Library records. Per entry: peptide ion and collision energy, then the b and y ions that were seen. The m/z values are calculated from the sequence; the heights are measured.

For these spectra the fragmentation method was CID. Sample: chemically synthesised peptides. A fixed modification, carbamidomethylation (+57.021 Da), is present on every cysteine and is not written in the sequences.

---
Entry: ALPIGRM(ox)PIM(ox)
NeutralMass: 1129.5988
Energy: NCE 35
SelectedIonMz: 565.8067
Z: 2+
mz: [376.190,473.746,736.348,755.423,946.485,965.560]
intensity: [1,100,4,1,2,2]
assignment: ["y3","y8 2+","y6","b7","y8","b9"]

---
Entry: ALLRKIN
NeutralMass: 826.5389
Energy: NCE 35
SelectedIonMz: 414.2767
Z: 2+
mz: [133.061,185.128,227.660,246.145,291.708,298.213,322.216,348.250,374.240,378.758,454.314,530.341,582.409,643.425,695.493,756.509]
intensity: [22,35,2,12,1,7,46,100,7,24,11,16,65,55,70,1]
assignment: ["y1","b2","b4 2+","y2","b5 2+","b3","y5 2+","b6 2+","y3","y6 2+","b4","y4","b5","y5","b6","y6"]

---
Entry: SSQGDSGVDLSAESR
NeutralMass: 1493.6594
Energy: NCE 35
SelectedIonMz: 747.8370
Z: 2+
mz: [262.151,303.130,360.151,391.194,438.725,462.231,475.178,549.263,562.210,596.776,619.232,660.805,662.347,704.321,718.300,777.374,833.327,876.442,933.464,946.411,1020.496,1033.443,1104.480,1135.523,1192.544,1233.523,1320.603]
intensity: [15,2,4,13,2,28,13,76,8,1,7,67,31,7,29,100,14,20,50,27,52,11,5,15,46,11,4]
assignment: ["y2","b3","b4","y3","y8 2+","y4","b5","y5","b6","y12 2+","b7","y13 2+","y6","y14 2+","b8","y7","b9","y8","y9","b10","y10","b11","b12","y11","y12","b13","y13"]

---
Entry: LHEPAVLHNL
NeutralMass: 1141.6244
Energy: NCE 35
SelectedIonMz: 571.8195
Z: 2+
mz: [246.145,251.150,380.193,380.721,383.204,449.251,477.246,496.288,506.272,515.277,548.283,595.356,647.351,666.393,760.435,763.446,892.489,897.494,1011.537]
intensity: [4,67,97,11,14,14,2,16,69,47,10,4,18,1,17,100,59,12,2]
assignment: ["y2","b2","b3","b7 2+","y3","b8 2+","b4","y4","b9 2+","y9 2+","b5","y5","b6","y6","b7","y7","y8","b8","b9"]

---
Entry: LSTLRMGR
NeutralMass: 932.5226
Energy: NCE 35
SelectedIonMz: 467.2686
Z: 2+
mz: [175.119,201.123,232.140,302.171,316.687,363.181,367.211,380.213,410.727,519.282,571.356,632.366,733.414,759.418]
intensity: [67,22,11,11,33,100,44,22,78,56,44,22,22,89]
assignment: ["y1","b2","y2","b3","y5 2+","y3","y6 2+","b7 2+","y7 2+","y4","b5","y5","y6","b7"]

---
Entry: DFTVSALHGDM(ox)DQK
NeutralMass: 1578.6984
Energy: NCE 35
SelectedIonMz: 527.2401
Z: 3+
mz: [263.103,275.171,364.150,423.674,463.219,480.216,515.735,559.251,608.785,659.309,709.282,717.304]
intensity: [11,5,5,2,3,2,28,16,29,100,2,1]
assignment: ["b2","y2","b3","y7 2+","b4","y8 2+","y9 2+","y10 2+","y11 2+","y12 2+","y6","b13 2+"]